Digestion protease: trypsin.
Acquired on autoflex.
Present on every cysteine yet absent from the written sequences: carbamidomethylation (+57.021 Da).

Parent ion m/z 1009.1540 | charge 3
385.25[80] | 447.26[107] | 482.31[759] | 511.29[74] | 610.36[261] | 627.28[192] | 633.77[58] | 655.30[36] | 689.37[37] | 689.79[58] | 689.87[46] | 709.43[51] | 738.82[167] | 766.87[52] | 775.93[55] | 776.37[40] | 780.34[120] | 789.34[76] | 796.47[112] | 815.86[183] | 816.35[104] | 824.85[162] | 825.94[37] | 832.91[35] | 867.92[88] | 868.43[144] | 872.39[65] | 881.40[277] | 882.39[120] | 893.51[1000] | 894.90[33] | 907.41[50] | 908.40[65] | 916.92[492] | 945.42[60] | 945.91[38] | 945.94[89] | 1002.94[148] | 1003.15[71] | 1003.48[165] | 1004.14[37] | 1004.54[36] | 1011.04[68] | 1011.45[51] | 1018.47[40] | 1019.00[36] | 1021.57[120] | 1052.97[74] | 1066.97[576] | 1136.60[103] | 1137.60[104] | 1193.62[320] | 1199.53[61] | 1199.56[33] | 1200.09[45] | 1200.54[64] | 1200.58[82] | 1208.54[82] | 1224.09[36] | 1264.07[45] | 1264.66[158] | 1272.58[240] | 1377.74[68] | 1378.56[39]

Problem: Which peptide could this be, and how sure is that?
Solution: FGGEHVPNS[Phospho]PFQVTALAGDQPSVQPPLR, 0.99

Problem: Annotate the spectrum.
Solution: y3 at 385.25, y8²⁺ at 447.26, y4 at 482.31, y9²⁺ at 511.29, y5 at 610.36, b6 at 627.28, y13²⁺ at 689.37, y13²⁺ iso1 at 689.87, y6 at 709.43, b13²⁺ at 738.82, b14-H2O²⁺ at 780.34, b14²⁺ at 789.34, y7 at 796.47, b15-H2O²⁺ at 815.86, b15-NH3²⁺ at 816.35, b15²⁺ at 824.85, b16-H2O²⁺ at 872.39, b16²⁺ at 881.40, y8 at 893.51, b9-H3PO4 at 907.41, b17-NH3²⁺ at 908.40, b17²⁺ at 916.92, b18²⁺ at 945.42, b19²⁺ at 1002.94, parent-H2O³⁺ at 1003.15, parent-NH3³⁺ at 1003.48, y9-NH3 at 1004.54, y19²⁺ at 1011.04, y9 at 1021.57, b20²⁺ at 1066.97, y10 at 1136.60, y10 iso1 at 1137.60, y11 at 1193.62, b23-H2O²⁺ at 1199.53, y22²⁺ at 1200.09, y22²⁺ iso1 at 1200.58, b23²⁺ at 1208.54, b24-NH3²⁺ at 1264.07, y12 at 1264.66, b24²⁺ at 1272.58, y13 at 1377.74

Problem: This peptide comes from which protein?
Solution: Filamin-A (FLNA, P21333), residues 1726 to 1753.

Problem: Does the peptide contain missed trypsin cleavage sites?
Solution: No, none.